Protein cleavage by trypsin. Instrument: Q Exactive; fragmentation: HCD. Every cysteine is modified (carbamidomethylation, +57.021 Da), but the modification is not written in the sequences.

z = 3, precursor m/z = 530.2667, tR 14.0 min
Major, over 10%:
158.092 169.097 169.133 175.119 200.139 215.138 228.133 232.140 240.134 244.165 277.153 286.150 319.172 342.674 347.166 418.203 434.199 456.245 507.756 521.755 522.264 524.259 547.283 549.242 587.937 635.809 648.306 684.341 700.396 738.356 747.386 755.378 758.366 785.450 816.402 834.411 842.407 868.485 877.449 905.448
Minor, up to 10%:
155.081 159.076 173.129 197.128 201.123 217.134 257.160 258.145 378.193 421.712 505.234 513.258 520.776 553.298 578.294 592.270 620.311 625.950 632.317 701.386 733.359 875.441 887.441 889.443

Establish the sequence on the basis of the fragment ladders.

Precursor neutral mass is 1587.778 Da (m/z 530.2667, charge state 3+).

y-ion series, C-terminus onward, starting at 19.018 (water plus a proton):
y1 175.119: +156.101 = R
y2 232.140: +57.021 = G
y3 319.172: +87.032 = S
y4 434.199: +115.027 = D
y5 547.283: +113.084 = L/I
y6 684.341: +137.058 = H
y7 755.378: +71.037 = A
y8 842.407: +87.029 = S
Remainder from the last y ion to MH+: 746.38 = an unresolved gap

Start at 1.007 (a proton) and follow the b series from the N-terminus:
b? 549.242: +548.235 = an unresolved gap
b? 648.306: +99.064 = V
b? 747.386: +99.080 = V
b? 834.411: +87.025 = S
b? 905.448: +71.037 = A

So far the sequence reads (548.235 Da)VVSAHLDSGR, with masses in place of the unread parts. Leu and Ile weigh the same, so both are written L.

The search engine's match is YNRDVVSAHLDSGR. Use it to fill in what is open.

548.235: YNRD, 548.234 by calculation
Peptide mass: 1587.775 Da (calculated).

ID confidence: 0.99
Interpreted peaks:
158.092: y1-NH3
159.076: internal SA
175.119: y1
232.140: y2
240.134: internal VSA-H2O
258.145: internal VSA
319.172: y3
342.674: y6++
378.193: y7++
421.712: y8++
434.199: y4
520.776: y10++
521.755: b9++
524.259: precursor-H2O+++
547.283: y5
549.242: b4
578.294: b10++
620.311: a5
635.809: b11++
648.306: b5
684.341: y6
738.356: y7-NH3
747.386: b6
755.378: y7
816.402: b7-H2O
834.411: b7
842.407: y8
877.449: a8
887.441: b8-H2O
905.448: b8